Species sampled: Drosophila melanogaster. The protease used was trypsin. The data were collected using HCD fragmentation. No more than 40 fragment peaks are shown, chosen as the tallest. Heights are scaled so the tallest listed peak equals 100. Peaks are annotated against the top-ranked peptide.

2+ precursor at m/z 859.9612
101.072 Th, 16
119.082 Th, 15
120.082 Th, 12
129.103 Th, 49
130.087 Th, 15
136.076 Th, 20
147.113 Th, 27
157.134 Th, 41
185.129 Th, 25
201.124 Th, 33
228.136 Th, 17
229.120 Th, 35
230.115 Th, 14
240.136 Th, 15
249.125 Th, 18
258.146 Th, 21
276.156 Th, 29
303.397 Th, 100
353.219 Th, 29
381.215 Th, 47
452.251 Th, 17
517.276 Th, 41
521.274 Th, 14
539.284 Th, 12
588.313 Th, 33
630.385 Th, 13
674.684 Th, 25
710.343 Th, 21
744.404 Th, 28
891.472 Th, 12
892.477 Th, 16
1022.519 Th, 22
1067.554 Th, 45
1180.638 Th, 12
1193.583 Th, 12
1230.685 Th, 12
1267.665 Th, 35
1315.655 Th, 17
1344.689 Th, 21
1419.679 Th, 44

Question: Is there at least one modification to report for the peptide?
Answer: Yes, this peptide carries cyclisation to pyroglutamate on the N-terminus.

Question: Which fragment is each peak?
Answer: y1 +K at 147.113; y2 +E at 276.156; y6 at 630.385; y10 at 1067.554; y11 +L at 1180.638; y12 +S at 1267.665; b4 at 381.215; b5 +A at 452.251; b6 +S at 539.284; b14 at 1344.689; y1-H2O at 129.103; y1-NH3 at 130.087; y2-H2O at 258.146; b6-H2O at 521.274; a3 at 240.136; a4 at 353.219; Imm-Q at 101.072

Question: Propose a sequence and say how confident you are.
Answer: (pyro)-QGVLASLGQDHAALVEK (almost certain)

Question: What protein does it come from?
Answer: 3'(2'),5'-bisphosphate nucleotidase 1 (Dmel\CG7789, Q9VAG9), residues 278 to 294.